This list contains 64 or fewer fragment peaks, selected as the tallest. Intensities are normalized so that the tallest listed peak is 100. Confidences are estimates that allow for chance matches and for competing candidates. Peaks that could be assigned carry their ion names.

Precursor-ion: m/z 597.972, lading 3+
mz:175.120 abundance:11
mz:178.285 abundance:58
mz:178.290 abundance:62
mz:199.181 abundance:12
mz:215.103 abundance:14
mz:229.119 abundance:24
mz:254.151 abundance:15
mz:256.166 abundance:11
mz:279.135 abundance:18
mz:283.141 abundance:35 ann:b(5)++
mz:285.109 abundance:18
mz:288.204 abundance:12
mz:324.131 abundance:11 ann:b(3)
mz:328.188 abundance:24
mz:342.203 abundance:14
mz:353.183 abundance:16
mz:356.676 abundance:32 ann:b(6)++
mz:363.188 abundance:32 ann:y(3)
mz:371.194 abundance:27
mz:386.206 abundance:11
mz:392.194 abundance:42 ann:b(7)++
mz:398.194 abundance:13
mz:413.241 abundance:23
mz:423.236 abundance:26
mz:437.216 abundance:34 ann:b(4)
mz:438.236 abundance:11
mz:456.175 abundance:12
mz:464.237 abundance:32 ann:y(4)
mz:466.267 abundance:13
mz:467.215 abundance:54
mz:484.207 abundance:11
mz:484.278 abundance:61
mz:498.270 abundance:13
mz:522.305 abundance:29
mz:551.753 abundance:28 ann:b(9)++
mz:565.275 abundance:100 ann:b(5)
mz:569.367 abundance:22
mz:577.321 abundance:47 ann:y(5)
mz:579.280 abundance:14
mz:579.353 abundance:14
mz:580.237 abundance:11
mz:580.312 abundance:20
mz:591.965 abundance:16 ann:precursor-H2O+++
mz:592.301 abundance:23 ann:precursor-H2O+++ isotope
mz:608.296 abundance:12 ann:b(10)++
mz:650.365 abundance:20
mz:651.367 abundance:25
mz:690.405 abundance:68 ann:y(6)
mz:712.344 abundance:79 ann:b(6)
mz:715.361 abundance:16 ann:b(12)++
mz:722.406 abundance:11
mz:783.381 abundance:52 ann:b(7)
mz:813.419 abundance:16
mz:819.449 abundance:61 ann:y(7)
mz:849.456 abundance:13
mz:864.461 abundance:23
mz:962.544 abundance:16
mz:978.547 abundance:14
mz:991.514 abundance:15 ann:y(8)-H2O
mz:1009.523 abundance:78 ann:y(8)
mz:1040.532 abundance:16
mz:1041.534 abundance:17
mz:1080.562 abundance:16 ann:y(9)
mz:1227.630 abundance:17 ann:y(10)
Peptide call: HDAIQFAW[Trp->Kynurenin]ELLTSEK
Confidence: fairly confident
Lower-ranked matches: nothing close
PTMs: oxidation to kynurenine on W8; Chemical formula: C81H122N20O26; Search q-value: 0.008; Source protein: Alanine--tRNA ligase (alaS, Q8X3W8); Position in protein: 105-119

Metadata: Sample species: Escherichia coli. Whole-cell cross-linking of E. coli, RpoB pull-down, digestion, peptide size-exclusion chromatography fractionation; LC-MS/MS on Orbitrap Fusion Lumos. Recorded for this sample: fraction: peptide SEC fraction 10. Proteins were subjected to digestion with trypsin. Note that the data were acquired on Orbitrap Fusion Lumos with HCD fragmentation.